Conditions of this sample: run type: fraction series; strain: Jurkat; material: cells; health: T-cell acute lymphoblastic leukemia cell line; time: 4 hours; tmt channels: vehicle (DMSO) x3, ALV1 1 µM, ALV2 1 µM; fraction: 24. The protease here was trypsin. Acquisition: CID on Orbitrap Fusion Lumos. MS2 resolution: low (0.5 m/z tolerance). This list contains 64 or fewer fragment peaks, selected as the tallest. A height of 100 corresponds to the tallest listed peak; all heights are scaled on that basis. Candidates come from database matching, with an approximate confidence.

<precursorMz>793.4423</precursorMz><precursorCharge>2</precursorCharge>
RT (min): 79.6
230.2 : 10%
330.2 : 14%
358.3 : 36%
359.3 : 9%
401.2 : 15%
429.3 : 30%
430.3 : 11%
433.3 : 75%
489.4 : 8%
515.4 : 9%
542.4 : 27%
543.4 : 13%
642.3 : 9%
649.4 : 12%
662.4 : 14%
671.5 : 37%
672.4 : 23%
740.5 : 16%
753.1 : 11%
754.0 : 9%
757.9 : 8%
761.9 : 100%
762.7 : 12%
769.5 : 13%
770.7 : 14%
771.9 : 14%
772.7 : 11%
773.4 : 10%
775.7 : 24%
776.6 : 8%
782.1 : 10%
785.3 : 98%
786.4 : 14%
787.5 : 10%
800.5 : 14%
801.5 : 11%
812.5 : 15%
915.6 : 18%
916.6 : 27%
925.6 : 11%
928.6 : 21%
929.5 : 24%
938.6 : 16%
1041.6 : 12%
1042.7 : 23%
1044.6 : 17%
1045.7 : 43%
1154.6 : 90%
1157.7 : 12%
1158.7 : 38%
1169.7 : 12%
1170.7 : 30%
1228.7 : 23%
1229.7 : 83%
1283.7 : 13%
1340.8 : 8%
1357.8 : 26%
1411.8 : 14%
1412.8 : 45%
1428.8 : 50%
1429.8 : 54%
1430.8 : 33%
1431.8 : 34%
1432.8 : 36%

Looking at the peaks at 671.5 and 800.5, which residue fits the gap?
Peak-to-peak difference 129.0; matches glutamate (E), residue mass 129.0.

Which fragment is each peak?
915.6 (y7), 1044.6 (y8 +E), 1157.7 (y9 +I), 1228.7 (y10 +A), 358.3 (b1 +[TMT6plex]-Q), 429.3 (b2 +A), 542.4 (b3 +I), 671.5 (b4 +E), 800.5 (b5 +E), 928.6 (b6 +Q), 1041.6 (b7 +L), 1169.7 (b8 +Q), 1411.8 (b10 +LE), 330.2 (a1), 785.3 (precursor-NH3²⁺), 359.3 (b1 isotope), 430.3 (b2 isotope)

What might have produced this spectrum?
[TMT6plex]-QAIEEQLQLER (prob. 0.99)